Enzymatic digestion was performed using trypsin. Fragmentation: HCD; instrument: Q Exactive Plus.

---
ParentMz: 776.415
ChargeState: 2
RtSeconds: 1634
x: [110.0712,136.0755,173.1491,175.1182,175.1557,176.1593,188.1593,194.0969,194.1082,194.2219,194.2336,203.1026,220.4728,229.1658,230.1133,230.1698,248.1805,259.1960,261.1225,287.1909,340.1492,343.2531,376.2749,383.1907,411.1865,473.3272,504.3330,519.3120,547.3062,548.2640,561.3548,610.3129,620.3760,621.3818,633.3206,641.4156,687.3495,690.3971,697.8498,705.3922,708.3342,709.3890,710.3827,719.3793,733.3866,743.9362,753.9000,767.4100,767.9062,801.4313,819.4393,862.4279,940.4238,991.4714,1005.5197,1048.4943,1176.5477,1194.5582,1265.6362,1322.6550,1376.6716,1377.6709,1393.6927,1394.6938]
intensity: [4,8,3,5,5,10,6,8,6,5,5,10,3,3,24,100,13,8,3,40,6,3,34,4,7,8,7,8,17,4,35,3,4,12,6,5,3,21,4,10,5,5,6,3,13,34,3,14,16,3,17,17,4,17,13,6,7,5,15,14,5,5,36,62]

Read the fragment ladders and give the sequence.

A precursor at m/z 776.415 with charge 2+ means a neutral mass of 1550.815 Da.

y ions in order from the C-terminus, measured from water plus a proton (19.018):
y1 376.2749: +357.2571 = K(+229.16)
y2 504.3330: +128.0581 = Q
y3 561.3548: +57.0218 = G
y4 690.3971: +129.0423 = E
y5 819.4393: +129.0422 = E
y6 1005.5197: +186.0804 = W
y8 1265.6362: +260.1165 = a gap consistent with L/I + M(+15.99), or P + Y
Delta mass, final y ion to intact peptide (MH+): 286.19 = G with the terminal +229.16

b-ion series, N-terminus onward, starting at 1.007 (a proton):
b1 287.1909: +286.1836 = G with the terminal +229.16
b3 547.3062: +260.1153 = a gap consistent with L/I + M(+15.99), or P + Y
b4 733.3866: +186.0804 = W
b5 862.4279: +129.0413 = E
b6 991.4714: +129.0435 = E
b7 1048.4943: +57.0229 = G
b8 1176.5477: +128.0534 = Q
(MH+ - H2O) less the final b ion: 357.26 = K(+229.16)

The steps fix (tmt)-G{260.1153}WEEGQK(tmt), where a mass stands for residues that they leave open.

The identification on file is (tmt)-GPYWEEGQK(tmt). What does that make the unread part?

The gap of 260.1153 is PY, calculated 260.116.
The whole peptide comes to 1550.813 Da, against 1550.815 measured.

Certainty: secure
Identified fragments: 136.0755 Imm-Y; 230.1698 tag ion; 259.1960 a1; 261.1225 internal PY; 287.1909 b1; 376.2749 y1; 504.3330 y2; 519.3120 a3; 547.3062 b3; 561.3548 y3; 633.3206 y8++; 690.3971 y4; 705.3922 a4; 733.3866 b4; 767.4100 parent-H2O++; 767.9062 parent-NH3++; 801.4313 y5-H2O; 819.4393 y5; 862.4279 b5; 991.4714 b6; 1005.5197 y6; 1048.4943 b7; 1176.5477 b8; 1265.6362 y8